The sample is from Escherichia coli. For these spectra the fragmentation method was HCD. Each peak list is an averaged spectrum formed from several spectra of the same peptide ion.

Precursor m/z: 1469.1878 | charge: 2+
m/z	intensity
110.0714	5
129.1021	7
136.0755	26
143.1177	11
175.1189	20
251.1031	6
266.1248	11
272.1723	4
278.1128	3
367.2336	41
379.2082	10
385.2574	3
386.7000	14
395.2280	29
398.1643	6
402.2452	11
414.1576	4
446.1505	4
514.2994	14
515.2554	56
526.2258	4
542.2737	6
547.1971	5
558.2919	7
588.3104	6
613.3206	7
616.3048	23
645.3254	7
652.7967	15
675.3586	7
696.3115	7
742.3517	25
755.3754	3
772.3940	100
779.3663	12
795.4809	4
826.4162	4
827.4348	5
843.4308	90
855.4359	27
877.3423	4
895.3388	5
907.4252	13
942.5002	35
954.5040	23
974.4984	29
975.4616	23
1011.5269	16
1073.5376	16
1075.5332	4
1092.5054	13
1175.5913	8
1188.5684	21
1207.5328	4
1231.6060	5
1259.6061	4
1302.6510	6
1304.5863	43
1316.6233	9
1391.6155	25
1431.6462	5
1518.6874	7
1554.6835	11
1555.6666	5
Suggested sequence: GAHIYAEIVGYGATSDGADM[Oxidation]VAPSGEGAVR
Match confidence: 99%
Modified residues: oxidation on M20; Elemental formula: C125H193N35O45S; Monoisotopic mass: 2936.3611 Da; Explained intensity: 44%; Protein: 3-oxoacyl-[acyl-carrier-protein] synthase 1 (fabB, P0A953); Species: Escherichia coli
Peak assignments:
110.0714	5	imm H
129.1021	7	?
136.0755	26	imm Y
143.1177	11	?
175.1189	20	y1
251.1031	6	?
266.1248	11	b3
272.1723	4	?
278.1128	3	GYG internal
367.2336	41	?
379.2082	10	b4
385.2574	3	?
386.7000	14	?
395.2280	29	?
398.1643	6	?
402.2452	11	y4
414.1576	4	?
446.1505	4	?
514.2994	14	?
515.2554	56	?
526.2258	4	?
542.2737	6	b5
547.1971	5	?
558.2919	7	?
588.3104	6	y6
613.3206	7	?
616.3048	23	?
645.3254	7	?
652.7967	15	?
675.3586	7	?
696.3115	7	?
742.3517	25	b7
755.3754	3	y8-NH3
772.3940	100	y8
779.3663	12	?
795.4809	4	?
826.4162	4	?
827.4348	5	a8
843.4308	90	y9
855.4359	27	b8
877.3423	4	?
895.3388	5	?
907.4252	13	?
942.5002	35	y10
954.5040	23	b9
974.4984	29	?
975.4616	23	?
1011.5269	16	b10
1073.5376	16	?
1075.5332	4	?
1092.5054	13	?
1175.5913	8	?
1188.5684	21	?
1207.5328	4	?
1231.6060	5	b12
1259.6061	4	?
1302.6510	6	b13
1304.5863	43	?
1316.6233	9	?
1391.6155	25	?
1431.6462	5	?
1518.6874	7	?
1554.6835	11	?
1555.6666	5	?